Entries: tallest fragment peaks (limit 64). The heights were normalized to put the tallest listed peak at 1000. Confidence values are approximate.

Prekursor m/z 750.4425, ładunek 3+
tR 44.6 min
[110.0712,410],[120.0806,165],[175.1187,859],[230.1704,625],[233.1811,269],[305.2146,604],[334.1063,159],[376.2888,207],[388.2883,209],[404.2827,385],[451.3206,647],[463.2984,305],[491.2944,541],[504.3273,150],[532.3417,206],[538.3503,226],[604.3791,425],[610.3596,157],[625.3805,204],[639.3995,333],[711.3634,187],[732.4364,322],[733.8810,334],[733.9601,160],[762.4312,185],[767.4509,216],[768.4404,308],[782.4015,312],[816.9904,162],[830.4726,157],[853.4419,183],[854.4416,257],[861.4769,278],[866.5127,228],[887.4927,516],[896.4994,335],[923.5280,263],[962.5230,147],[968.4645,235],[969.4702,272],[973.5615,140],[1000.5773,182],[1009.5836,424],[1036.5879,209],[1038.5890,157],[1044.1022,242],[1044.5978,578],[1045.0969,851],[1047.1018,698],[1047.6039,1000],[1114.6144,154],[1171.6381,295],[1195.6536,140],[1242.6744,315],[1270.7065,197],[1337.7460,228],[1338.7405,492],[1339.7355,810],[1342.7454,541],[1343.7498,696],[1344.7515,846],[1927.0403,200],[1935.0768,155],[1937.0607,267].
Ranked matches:
#1 (tmtpro)-VNGK(tmtpro)AGNLGGGVVTIER	99%
Chemical formula: C85[13C]14H171N25[15N]4O29
Mass error: -4.1 ppm
Cleavages seen: 11 of 16
Organism: Homo sapiens
Precursor neutral mass: 2248.306 Da
Ion assignments: 175.1187 is y1+, 830.4726 is y8+, 887.4927 is y9+, 1000.5773 is y10+, 1114.6144 is y11+, 1171.6381 is y12+, 1242.6744 is y13+, 923.5280 is y16++, 404.2827 is b1+, 504.3273 is b4++, 625.3805 is b7++, 767.4509 is b11++, 816.9904 is b12++, 866.5127 is b13++, 376.2888 is a1+, 305.2146 is cleaved tag

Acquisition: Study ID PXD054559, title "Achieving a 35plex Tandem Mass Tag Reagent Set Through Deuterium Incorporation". The sample was taken from Homo sapiens. Experimental condition: material: cells. Digestion was done with trypsin. These are HCD spectra.